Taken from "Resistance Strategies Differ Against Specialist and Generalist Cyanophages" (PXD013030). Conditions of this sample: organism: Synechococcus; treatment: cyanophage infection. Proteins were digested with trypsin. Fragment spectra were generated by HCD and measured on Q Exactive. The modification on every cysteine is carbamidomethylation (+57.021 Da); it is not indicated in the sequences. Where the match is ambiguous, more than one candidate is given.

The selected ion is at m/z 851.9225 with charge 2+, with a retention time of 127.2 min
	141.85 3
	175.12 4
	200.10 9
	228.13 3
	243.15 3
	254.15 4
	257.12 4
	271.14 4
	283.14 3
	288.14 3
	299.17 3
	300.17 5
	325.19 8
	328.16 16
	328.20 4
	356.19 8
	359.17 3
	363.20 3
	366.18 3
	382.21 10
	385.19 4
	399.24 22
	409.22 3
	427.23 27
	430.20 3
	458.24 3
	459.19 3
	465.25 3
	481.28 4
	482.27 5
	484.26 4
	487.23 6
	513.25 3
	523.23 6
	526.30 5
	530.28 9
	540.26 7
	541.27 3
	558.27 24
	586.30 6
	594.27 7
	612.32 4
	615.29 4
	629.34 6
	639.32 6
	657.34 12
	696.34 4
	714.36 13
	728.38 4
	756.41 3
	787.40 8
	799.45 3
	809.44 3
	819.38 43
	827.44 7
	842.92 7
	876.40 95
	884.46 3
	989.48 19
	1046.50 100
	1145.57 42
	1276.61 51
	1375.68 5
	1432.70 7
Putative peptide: AGAAGVMVGIGPGAACTSR
Posterior probability: 99%
Modifications: only the fixed ones | Formula: C69H119N23O23S2 | Calculated mass: 1701.8291 Da | Precursor mass error: +0.8 ppm | Share of listed intensity explained: 85% | Cleavages seen: 13 of 18 | Precursor neutral mass: 1701.830 Da
Annotated peaks: y11 at 1046.50, y9 at 876.40, y13 at 1276.61, y8 at 819.38, y12 at 1145.57, b6 at 427.23, b7 at 558.27, a6 at 399.24, y10 at 989.48, b5 at 328.16, b9 at 714.36, b8 at 657.34, b3 at 200.10, a7 at 530.28, internal-GIGP at 325.19, y5 at 594.27, precursor-H2O++ at 842.92, y15 at 1432.70, b7-H2O at 540.26, b10 at 827.44, a8 at 629.34, b8-H2O at 639.32, y4 at 523.23, a5 at 300.17, y14 at 1375.68, b4 at 271.14, y1 at 175.12, internal-GAAG at 257.12, b11 at 884.46, internal-AGV at 228.13, b6-H2O at 409.22, internal-GVM at 288.14, a4 at 243.15, b10-H2O at 809.44, a10 at 799.45, y3 at 363.20, internal-AGVM at 359.17, internal-AAGV at 299.17, internal-GPGA at 283.14